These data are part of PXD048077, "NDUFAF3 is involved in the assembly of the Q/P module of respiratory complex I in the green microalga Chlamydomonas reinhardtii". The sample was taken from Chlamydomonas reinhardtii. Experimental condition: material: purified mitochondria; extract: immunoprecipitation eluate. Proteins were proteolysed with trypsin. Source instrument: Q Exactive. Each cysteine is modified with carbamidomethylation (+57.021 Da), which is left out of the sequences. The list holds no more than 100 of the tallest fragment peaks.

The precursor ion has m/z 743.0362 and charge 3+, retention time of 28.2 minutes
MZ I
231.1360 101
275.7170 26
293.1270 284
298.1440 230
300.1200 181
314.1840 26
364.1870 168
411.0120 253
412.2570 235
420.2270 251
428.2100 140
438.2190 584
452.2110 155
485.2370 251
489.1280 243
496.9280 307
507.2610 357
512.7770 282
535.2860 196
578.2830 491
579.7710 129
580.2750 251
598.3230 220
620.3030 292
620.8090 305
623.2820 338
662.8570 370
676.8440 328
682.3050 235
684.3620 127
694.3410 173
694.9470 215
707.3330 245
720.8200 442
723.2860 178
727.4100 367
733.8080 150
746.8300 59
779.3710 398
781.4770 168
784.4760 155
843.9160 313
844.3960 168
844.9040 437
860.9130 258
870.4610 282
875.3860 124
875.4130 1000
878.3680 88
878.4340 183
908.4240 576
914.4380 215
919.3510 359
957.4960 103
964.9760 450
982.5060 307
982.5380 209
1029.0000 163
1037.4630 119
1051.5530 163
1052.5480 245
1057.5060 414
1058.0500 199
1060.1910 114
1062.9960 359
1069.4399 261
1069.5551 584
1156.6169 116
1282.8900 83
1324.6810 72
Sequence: LGGAIEGRDLSPDAPAEASTSGR (99%)
Monoisotopic mass: 2226.0877 Da
Error: -0.4 ppm
Cleavages seen: 13 of 22
Source protein: Uncharacterized protein (CHLRE_02g077200v5, A0A2K3E093)
Order taken from the database: G3-A4, R8-L10, P12-A14, P15-A16, T20-R23
Fragment matches:
| m/z | ion |
|---|---|
| 300.1200 | SPD internal |
| 412.2570 | b5 |
| 420.2270 | y4 |
| 438.2190 | y9²⁺ |
| 452.2110 | PDAPA internal |
| 507.2610 | y5 |
| 535.2860 | b11²⁺ |
| 578.2830 | y6 |
| 579.7710 | y12²⁺ |
| 598.3230 | b7 |
| 623.2820 | y13²⁺ |
| 676.8440 | b14²⁺ |
| 707.3330 | y7 |
| 843.9160 | y17²⁺ |
| 860.9130 | b18²⁺ |
| 875.4130 | y9 |
| 908.4240 | y18²⁺ |
| 964.9760 | y19²⁺ |
| 982.5380 | b10 |
| 1029.0000 | y21²⁺ |
| 1051.5530 | b11-H2O |
| 1052.5480 | b11-NH3 |
| 1057.5060 | y22²⁺ |
| 1069.5551 | b11 |